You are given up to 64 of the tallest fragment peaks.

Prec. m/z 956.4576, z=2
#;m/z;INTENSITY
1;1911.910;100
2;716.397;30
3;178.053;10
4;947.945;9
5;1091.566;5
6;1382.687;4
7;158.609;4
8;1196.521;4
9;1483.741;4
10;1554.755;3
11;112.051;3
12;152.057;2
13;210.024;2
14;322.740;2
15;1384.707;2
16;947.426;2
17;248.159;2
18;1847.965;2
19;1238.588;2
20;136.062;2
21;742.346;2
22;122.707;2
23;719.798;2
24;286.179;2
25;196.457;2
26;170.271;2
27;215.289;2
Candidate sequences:
  NGGEATSGFFEVPKNETK [probable, 90%]
Mods: none
Chemical formula: C83H126N22O30
Taxon: Escherichia coli
Peak assignments: [(248.159, "y2"), (716.397, "y6"), (947.945, "prec-NH3^2+"), (1091.566, "y9"), (1196.521, "b12"), (1382.687, "y12"), (1483.741, "y13"), (1554.755, "y14"), (1911.910, "prec")]

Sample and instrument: The sample derives from Escherichia coli. The sample: strain: chi1488 (minicell-producing); material: minicells (cell poles); extract: anti-GFP pull-down of MS2-GFP-bound RNA, on-bead tryptic digest. Proteolysis: trypsin. The measurements were made on Q Exactive Plus. Fragment peaks have been charge-reduced to 1+ wherever their charge could be determined.